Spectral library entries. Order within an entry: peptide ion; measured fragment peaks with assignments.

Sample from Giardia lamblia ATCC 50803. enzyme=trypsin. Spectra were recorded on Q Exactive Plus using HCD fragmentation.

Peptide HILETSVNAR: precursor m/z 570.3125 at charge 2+
m/z=84.045; height=17; ion=immonium E-H2O
m/z=84.081; height=56
m/z=86.097; height=100; ion=immonium L/I
m/z=101.071; height=14
m/z=102.055; height=10; ion=immonium E
m/z=110.072; height=91; ion=immonium H
m/z=120.081; height=11
m/z=129.102; height=71
m/z=130.086; height=21
m/z=136.076; height=21
m/z=138.066; height=12
m/z=143.118; height=19
m/z=147.113; height=42
m/z=157.133; height=18
m/z=159.076; height=11
m/z=175.119; height=25; ion=y1
m/z=181.061; height=13
m/z=185.128; height=14
m/z=197.129; height=18
m/z=198.087; height=46
m/z=207.113; height=10
m/z=223.155; height=77; ion=a2
m/z=231.124; height=21
m/z=246.155; height=16; ion=y2
m/z=251.150; height=55; ion=b2
m/z=260.197; height=14
m/z=267.108; height=12
m/z=276.154; height=11
m/z=310.103; height=13
m/z=327.130; height=27
m/z=346.223; height=12; ion=b3-H2O
m/z=375.224; height=18
m/z=425.240; height=14
m/z=505.287; height=48
m/z=647.346; height=12; ion=y6
m/z=776.391; height=16; ion=y7
m/z=872.508; height=16
m/z=889.473; height=70; ion=y8
m/z=955.410; height=16
m/z=1002.555; height=15; ion=y9
ID confidence: secure, 99%

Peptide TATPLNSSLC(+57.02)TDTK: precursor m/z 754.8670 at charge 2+
m/z=110.072; height=18
m/z=120.081; height=19
m/z=129.102; height=42; ion=y1-H2O
m/z=133.043; height=18; ion=immonium C(cam)
m/z=136.076; height=20
m/z=145.097; height=39; ion=a2
m/z=147.113; height=25; ion=y1
m/z=155.082; height=12; ion=b2-H2O
m/z=171.113; height=13; ion=internal-TP-CO
m/z=173.092; height=100; ion=b2
m/z=173.129; height=15; ion=internal-SL-CO
m/z=175.119; height=19
m/z=183.149; height=50; ion=internal-PL-CO
m/z=199.108; height=15; ion=internal-TP
m/z=201.123; height=22; ion=internal-SL
m/z=207.097; height=17
m/z=211.144; height=44; ion=internal-PL
m/z=212.102; height=14
m/z=228.134; height=14; ion=internal-LN
m/z=229.118; height=13
m/z=230.114; height=11
m/z=248.160; height=43; ion=y2
m/z=258.108; height=14
m/z=274.140; height=27; ion=b3
m/z=294.181; height=16
m/z=325.187; height=22; ion=internal-PLN
m/z=609.295; height=11; ion=y11-H2O(2+)
m/z=609.787; height=17; ion=y11-NH3(2+)
m/z=618.300; height=98; ion=y11(2+)
m/z=624.266; height=18; ion=y5
m/z=659.821; height=26; ion=y12-H2O(2+)
m/z=668.825; height=42; ion=y12(2+)
m/z=737.343; height=25; ion=y6
m/z=746.353; height=11; ion=parent-NH3(2+)
m/z=824.385; height=27; ion=y7
m/z=911.412; height=46; ion=y8
m/z=988.431; height=16
m/z=1025.459; height=69; ion=y9
m/z=1138.544; height=32; ion=y10
m/z=1235.595; height=85; ion=y11
ID confidence: secure, 99%

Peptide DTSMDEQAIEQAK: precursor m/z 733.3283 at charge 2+
m/z=101.071; height=38; ion=immonium Q
m/z=102.055; height=15; ion=immonium E
m/z=104.053; height=20; ion=immonium M
m/z=110.072; height=19
m/z=120.081; height=17
m/z=129.102; height=47; ion=y1-H2O
m/z=133.043; height=25
m/z=136.076; height=39
m/z=147.113; height=33; ion=y1
m/z=155.081; height=14
m/z=169.097; height=18
m/z=173.129; height=15
m/z=175.119; height=33
m/z=189.087; height=21; ion=a2
m/z=199.072; height=19; ion=b2-H2O
m/z=201.123; height=16; ion=y2-NH3
m/z=217.082; height=23; ion=b2
m/z=217.137; height=39
m/z=232.111; height=100
m/z=240.098; height=19
m/z=246.156; height=18
m/z=260.106; height=53
m/z=286.103; height=39; ion=b3-H2O
m/z=293.113; height=25
m/z=389.149; height=24
m/z=475.250; height=32; ion=y4
m/z=588.337; height=15; ion=y5
m/z=659.372; height=30; ion=y6
m/z=667.417; height=15
m/z=715.324; height=24
m/z=841.418; height=16
m/z=853.385; height=14
m/z=912.448; height=16
m/z=916.476; height=17; ion=y8
m/z=974.450; height=28
m/z=1031.500; height=41; ion=y9
m/z=1075.516; height=15
m/z=1125.629; height=25
m/z=1162.535; height=15; ion=y10
m/z=1204.561; height=17
ID confidence: secure, 99%

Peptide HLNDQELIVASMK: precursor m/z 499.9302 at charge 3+
m/z=110.072; height=18; ion=immonium H
m/z=120.081; height=32
m/z=129.102; height=72; ion=y1-H2O
m/z=130.086; height=14; ion=y1-NH3
m/z=136.076; height=62
m/z=143.118; height=13
m/z=147.113; height=23; ion=y1
m/z=155.118; height=9
m/z=171.113; height=18
m/z=173.128; height=42
m/z=175.119; height=10
m/z=183.113; height=15
m/z=199.144; height=13
m/z=199.181; height=13
m/z=200.139; height=100
m/z=201.123; height=18
m/z=203.102; height=22
m/z=215.139; height=11
m/z=228.134; height=42
m/z=251.150; height=8; ion=b2
m/z=285.156; height=25
m/z=298.212; height=8
m/z=327.203; height=10
m/z=329.149; height=34
m/z=331.196; height=15
m/z=365.185; height=12; ion=y3
m/z=412.292; height=12
m/z=436.225; height=15; ion=y4
m/z=440.287; height=15
m/z=480.221; height=11; ion=b4
m/z=497.248; height=9
m/z=535.290; height=27; ion=y5
m/z=600.374; height=16
m/z=608.278; height=13; ion=b5
m/z=648.375; height=21; ion=y6
m/z=737.322; height=28; ion=b6
m/z=761.462; height=9; ion=y7
m/z=770.478; height=33
m/z=797.442; height=16
m/z=850.403; height=10; ion=b7
ID confidence: secure, 99%